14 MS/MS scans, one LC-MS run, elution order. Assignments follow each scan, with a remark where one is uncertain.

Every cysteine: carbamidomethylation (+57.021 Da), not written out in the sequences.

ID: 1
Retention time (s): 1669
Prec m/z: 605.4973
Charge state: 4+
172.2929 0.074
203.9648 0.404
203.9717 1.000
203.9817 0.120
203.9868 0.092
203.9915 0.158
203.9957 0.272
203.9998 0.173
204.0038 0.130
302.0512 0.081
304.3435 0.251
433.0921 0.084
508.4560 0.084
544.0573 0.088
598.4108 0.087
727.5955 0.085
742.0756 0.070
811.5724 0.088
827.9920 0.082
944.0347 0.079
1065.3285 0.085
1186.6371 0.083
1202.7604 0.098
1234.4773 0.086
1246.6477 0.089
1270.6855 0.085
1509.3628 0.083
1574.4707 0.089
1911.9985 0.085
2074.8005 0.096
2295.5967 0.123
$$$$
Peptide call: not identified

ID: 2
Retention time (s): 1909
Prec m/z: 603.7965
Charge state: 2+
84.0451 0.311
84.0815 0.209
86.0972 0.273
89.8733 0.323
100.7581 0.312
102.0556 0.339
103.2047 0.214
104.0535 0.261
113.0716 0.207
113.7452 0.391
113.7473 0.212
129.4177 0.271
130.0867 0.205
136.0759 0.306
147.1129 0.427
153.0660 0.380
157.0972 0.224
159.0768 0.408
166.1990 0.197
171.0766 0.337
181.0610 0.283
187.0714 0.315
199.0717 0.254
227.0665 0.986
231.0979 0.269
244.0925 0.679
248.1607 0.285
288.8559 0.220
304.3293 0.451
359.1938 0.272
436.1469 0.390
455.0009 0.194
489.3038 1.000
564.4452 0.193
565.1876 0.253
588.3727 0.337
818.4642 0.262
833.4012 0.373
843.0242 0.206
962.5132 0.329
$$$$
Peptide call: EDGSTEVIQTK [0.95]
Mods: none
Monoisotopic mass: 1205.5776 Da
Error: +0.7 ppm
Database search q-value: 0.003
Fragment ions:
  147.1129 y1
  248.1607 y2
  489.3038 y4
  588.3727 y5
  818.4642 y7
  962.5132 y9
  130.0867 y1-NH3
  359.1938 y3-NH3
  227.0665 b2-H2O
  102.0556 a1
  84.0451 Imm-E-H2O
  84.0815 Imm-K-NH3
  86.0972 Imm-L/I

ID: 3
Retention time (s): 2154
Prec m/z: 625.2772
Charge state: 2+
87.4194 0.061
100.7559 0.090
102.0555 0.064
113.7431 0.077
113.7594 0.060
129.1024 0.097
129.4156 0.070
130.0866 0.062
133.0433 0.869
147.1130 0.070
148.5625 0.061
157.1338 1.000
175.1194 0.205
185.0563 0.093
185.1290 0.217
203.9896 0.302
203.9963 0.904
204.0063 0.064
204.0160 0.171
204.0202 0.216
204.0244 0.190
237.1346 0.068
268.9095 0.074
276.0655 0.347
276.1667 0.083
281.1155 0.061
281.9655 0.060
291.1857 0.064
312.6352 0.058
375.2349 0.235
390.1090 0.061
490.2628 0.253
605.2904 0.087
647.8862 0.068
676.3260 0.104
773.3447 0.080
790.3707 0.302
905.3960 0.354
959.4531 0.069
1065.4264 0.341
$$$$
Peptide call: none found

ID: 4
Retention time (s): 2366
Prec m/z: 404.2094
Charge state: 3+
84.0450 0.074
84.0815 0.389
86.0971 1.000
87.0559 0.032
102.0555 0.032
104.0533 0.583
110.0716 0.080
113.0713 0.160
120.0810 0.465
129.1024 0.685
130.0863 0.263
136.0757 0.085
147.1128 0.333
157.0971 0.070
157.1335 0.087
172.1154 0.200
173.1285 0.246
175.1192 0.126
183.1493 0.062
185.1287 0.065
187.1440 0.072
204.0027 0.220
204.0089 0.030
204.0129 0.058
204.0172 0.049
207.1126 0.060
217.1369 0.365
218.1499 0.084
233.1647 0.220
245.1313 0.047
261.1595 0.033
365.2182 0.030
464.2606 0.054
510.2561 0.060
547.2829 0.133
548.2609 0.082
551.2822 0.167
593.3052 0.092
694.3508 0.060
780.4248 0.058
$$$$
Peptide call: unknown

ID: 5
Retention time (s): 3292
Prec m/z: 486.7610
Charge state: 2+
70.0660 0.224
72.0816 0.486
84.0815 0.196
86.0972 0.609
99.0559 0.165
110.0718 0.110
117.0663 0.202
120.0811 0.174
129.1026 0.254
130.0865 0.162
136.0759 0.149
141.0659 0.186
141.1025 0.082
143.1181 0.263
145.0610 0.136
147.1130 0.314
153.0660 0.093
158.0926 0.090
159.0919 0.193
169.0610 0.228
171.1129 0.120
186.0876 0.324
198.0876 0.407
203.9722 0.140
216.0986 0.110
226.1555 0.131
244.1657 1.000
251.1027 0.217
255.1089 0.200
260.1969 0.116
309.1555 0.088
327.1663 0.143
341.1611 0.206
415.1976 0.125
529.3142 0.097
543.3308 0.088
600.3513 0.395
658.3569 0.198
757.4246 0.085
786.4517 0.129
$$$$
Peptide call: GSALDWVPK [0.85]; something else [0.15]
Mods: none
Monoisotopic mass: 971.5076 Da
Error: -0.2 ppm
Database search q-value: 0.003
Fragment ions:
  147.1130 y1
  244.1657 y2
  529.3142 y4
  757.4246 y6
  145.0610 b2
  216.0986 b3
  129.1026 y1-H2O
  130.0865 y1-NH3
  226.1555 y2-H2O
  198.0876 b3-H2O
  117.0663 a2
  415.1976 int(LDW)
  70.0660 Imm-P
  72.0816 Imm-V
  84.0815 Imm-K-NH3
  86.0972 Imm-L/I
  159.0919 Imm-W

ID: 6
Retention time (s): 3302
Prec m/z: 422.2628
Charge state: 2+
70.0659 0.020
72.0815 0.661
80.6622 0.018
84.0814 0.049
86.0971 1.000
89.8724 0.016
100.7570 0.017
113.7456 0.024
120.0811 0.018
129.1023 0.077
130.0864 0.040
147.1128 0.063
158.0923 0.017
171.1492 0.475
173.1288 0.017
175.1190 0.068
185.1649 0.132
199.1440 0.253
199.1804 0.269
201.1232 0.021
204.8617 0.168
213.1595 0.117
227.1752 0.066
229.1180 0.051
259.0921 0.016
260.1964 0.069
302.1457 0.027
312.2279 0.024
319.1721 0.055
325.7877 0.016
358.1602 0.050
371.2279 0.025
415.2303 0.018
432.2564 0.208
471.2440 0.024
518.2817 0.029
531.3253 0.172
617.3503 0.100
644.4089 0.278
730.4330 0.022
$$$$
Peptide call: LLVEEIK [0.90]
Mods: none
Monoisotopic mass: 842.5113 Da
Error: -0.3 ppm
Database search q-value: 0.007
Fragment ions:
  147.1128 y1
  260.1964 y2
  518.2817 y4
  617.3503 y5
  730.4330 y6
  227.1752 b2
  129.1023 y1-H2O
  130.0864 y1-NH3
  371.2279 y3-H2O
  199.1804 a2
  185.1649 int(LV-CO)
  201.1232 int(VE-CO)
  213.1595 int(LV)
  229.1180 int(VE)
  259.0921 int(EE)
  358.1602 int(VEE)
  471.2440 int(LVEE)
  72.0815 Imm-V
  84.0814 Imm-K-NH3
  86.0971 Imm-L/I

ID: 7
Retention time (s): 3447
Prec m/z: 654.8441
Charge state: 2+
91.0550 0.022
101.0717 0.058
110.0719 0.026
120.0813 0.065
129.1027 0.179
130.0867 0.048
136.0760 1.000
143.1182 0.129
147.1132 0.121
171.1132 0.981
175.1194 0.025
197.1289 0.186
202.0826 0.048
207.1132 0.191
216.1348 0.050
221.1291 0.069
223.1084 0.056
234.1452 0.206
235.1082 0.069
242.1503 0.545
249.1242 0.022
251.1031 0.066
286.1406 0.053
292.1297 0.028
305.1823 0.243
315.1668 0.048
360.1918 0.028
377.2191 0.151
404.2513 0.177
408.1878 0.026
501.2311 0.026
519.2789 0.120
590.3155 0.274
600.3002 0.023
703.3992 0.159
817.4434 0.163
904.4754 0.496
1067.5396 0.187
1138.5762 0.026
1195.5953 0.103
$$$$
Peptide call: no peptide assigned

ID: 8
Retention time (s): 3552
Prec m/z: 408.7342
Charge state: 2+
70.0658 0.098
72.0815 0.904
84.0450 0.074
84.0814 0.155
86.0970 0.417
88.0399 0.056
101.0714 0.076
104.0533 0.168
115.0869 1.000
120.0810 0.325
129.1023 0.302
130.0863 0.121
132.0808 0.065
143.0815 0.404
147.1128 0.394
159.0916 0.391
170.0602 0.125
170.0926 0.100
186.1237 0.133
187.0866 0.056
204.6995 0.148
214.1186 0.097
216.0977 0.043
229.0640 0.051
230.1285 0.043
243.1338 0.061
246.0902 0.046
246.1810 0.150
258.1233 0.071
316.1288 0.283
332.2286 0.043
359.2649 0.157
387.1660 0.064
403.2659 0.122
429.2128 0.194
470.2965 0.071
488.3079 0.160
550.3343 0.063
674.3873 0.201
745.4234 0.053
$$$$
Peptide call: AAWELVK [0.98]
Mods: none
Monoisotopic mass: 815.4541 Da
Error: -0.4 ppm
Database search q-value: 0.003
Fragment ions:
  147.1128 y1
  246.1810 y2
  359.2649 y3
  488.3079 y4
  674.3873 y5
  745.4234 y6
  143.0815 b2
  129.1023 y1-H2O
  130.0863 y1-NH3
  470.2965 y4-H2O
  115.0869 a2
  230.1285 int(AW-CO)
  243.1338 int(EL)
  258.1233 int(AW)
  316.1288 int(WE)
  387.1660 int(AWE)
  429.2128 int(WEL)
  72.0815 Imm-V
  84.0450 Imm-E-H2O
  84.0814 Imm-K-NH3
  86.0970 Imm-L/I
  159.0916 Imm-W

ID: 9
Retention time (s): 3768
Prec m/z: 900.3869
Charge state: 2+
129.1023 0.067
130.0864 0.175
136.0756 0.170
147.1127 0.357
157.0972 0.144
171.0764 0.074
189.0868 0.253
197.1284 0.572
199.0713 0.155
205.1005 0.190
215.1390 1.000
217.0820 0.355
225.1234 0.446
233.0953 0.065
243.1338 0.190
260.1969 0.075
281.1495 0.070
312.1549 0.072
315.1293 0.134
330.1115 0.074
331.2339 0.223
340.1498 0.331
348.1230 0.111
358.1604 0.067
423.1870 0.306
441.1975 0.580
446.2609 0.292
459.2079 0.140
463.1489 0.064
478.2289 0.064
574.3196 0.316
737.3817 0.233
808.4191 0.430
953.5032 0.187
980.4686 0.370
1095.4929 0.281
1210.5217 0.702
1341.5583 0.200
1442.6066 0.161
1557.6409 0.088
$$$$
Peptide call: no reliable match

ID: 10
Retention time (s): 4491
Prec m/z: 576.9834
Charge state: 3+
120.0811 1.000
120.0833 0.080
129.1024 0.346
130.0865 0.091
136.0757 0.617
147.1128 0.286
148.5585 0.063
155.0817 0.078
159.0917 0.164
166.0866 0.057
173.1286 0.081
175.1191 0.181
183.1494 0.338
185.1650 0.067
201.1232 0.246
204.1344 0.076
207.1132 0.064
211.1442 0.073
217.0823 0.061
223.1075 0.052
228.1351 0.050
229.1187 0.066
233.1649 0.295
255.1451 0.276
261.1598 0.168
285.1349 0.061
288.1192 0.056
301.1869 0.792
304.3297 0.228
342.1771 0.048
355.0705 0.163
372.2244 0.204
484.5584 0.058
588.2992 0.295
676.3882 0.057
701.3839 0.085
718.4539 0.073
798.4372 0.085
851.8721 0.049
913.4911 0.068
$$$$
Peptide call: LFVFHSSLPISEAPGK [0.99]
Mods: none
Monoisotopic mass: 1727.9247 Da
Error: +2.1 ppm
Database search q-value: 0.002
Fragment ions:
  147.1128 y1
  204.1344 y2
  301.1869 y3
  372.2244 y4
  588.2992 y6
  701.3839 y7
  798.4372 y8
  261.1598 b2
  129.1024 y1-H2O
  130.0865 y1-NH3
  913.4911 b8-H2O
  233.1649 a2
  155.0817 int(PG)
  173.1286 int(SL-CO)
  183.1494 int(LP-CO)
  201.1232 int(SL)
  211.1442 int(LP)
  217.0823 int(SE)
  285.1349 int(FH)
  288.1192 int(SEA)
  120.0811 Imm-F

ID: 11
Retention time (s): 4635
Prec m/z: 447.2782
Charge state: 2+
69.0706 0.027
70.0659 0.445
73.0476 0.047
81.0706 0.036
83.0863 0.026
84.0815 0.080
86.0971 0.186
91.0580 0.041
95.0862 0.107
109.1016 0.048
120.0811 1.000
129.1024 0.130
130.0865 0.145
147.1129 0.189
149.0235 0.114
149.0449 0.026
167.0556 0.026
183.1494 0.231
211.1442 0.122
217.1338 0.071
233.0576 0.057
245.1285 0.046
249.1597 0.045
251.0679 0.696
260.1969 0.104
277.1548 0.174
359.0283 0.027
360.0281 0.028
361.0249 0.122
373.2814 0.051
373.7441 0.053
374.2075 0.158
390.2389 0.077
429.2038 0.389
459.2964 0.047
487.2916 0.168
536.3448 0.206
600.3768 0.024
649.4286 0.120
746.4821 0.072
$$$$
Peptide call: FPIYLIK [0.98]
Mods: none
Monoisotopic mass: 892.5422 Da
Error: -0.4 ppm
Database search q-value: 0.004
Fragment ions:
  147.1129 y1
  260.1969 y2
  373.2814 y3
  536.3448 y4
  649.4286 y5
  746.4821 y6
  373.7441 y6²⁺
  245.1285 b2
  129.1024 y1-H2O
  130.0865 y1-NH3
  217.1338 a2
  183.1494 int(PI-CO)
  211.1442 int(PI)
  249.1597 int(IY-CO)
  277.1548 int(IY)
  374.2075 int(PIY)
  390.2389 int(IYL)
  487.2916 int(PIYL)
  600.3768 int(PIYLI)
  70.0659 Imm-P
  84.0815 Imm-K-NH3
  86.0971 Imm-L/I
  120.0811 Imm-F

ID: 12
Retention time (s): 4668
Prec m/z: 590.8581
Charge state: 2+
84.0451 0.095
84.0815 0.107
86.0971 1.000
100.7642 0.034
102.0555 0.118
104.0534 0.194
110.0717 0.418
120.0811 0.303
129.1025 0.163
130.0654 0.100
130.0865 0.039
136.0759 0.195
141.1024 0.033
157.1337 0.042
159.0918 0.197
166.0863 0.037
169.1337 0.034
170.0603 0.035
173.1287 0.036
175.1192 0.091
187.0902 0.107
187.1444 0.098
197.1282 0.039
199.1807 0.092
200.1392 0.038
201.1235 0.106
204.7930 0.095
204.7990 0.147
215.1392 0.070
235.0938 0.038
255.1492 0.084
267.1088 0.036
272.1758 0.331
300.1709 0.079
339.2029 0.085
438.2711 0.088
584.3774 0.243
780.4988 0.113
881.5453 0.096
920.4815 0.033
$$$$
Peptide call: WITPVPLQVK [0.60]; something else [0.40]
Fragment ions:
  584.3774 y5
  780.4988 y7
  881.5453 y8
  300.1709 b2
  129.1025 y1-H2O
  130.0865 y1-NH3
  272.1758 a2
  339.2029 int(PLQ)
  438.2711 int(VPLQ)
  84.0451 Imm-Q-NH3
  84.0815 Imm-K-NH3
  86.0971 Imm-L/I
  159.0918 Imm-W

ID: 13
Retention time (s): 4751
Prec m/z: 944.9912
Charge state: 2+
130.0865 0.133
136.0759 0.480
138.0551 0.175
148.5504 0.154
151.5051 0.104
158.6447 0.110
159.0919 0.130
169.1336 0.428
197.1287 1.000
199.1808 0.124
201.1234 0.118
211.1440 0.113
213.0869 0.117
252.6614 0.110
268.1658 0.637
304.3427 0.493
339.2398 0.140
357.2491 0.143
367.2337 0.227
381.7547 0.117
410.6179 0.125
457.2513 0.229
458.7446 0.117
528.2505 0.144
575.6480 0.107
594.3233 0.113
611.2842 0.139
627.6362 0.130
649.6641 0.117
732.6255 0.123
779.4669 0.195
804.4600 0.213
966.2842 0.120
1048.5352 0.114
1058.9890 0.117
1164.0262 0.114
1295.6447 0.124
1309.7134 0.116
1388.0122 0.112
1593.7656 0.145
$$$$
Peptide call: VPVAMETLDEPLYVNAK [0.80]; something else [0.20]
Fragment ions:
  594.3233 y5
  804.4600 y7
  1048.5352 y9
  1593.7656 y14
  197.1287 b2
  367.2337 b4
  1295.6447 b12
  130.0865 y1-NH3
  201.1234 y2-NH3
  458.7446 y8-NH3²⁺
  169.1336 a2
  339.2398 a4
  211.1440 int(PL)
  268.1658 int(PVA)
  528.2505 int(PVAME)
  136.0759 Imm-Y

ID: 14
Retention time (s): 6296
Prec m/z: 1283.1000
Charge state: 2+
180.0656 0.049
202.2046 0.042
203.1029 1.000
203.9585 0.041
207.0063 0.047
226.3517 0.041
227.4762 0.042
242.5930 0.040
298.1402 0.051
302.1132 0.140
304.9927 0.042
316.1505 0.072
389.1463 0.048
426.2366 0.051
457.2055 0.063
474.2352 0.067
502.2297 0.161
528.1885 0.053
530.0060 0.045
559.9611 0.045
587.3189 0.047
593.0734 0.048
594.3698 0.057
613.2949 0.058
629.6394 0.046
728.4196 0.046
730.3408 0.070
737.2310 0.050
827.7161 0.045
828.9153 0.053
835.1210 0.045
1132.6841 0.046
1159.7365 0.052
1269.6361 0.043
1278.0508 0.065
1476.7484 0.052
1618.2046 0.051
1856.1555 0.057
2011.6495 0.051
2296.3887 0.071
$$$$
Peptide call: no peptide assigned

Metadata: Protease used: trypsin. The spectra were recorded on Q Exactive.